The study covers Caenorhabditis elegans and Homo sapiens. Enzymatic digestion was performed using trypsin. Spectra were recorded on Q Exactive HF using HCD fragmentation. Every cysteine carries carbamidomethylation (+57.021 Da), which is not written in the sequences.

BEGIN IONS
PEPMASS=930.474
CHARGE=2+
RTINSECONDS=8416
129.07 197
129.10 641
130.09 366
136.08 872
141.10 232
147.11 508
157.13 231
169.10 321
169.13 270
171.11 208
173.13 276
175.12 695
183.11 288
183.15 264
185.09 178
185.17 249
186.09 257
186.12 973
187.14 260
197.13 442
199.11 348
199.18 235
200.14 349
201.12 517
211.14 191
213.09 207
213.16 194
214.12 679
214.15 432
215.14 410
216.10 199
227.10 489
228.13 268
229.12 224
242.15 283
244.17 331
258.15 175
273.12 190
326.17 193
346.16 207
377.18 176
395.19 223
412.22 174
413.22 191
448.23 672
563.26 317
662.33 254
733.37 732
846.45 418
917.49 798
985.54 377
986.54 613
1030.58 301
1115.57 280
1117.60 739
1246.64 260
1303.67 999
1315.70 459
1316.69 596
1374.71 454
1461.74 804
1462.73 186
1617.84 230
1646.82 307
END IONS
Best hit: NVGQSAGESLAIAVDMAAR (near certain)
Mods: none; Molecular formula: C76H130N24O28S; Cleavages seen: 14 of 18; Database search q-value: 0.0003; Organism: Caenorhabditis elegans; Observed mass: 1858.933 Da
Assignments:
ion	m/z
y1	175.12
a2	186.12
b2	214.12
internal SAG	216.10
internal GQS	273.12
y4	448.23
y5	563.26
y6	662.33
y7	733.37
y8	846.45
y9	917.49
y10	1030.58
y11	1117.60
y12	1246.64
y13	1303.67
y14	1374.71
y15	1461.74
y17	1646.82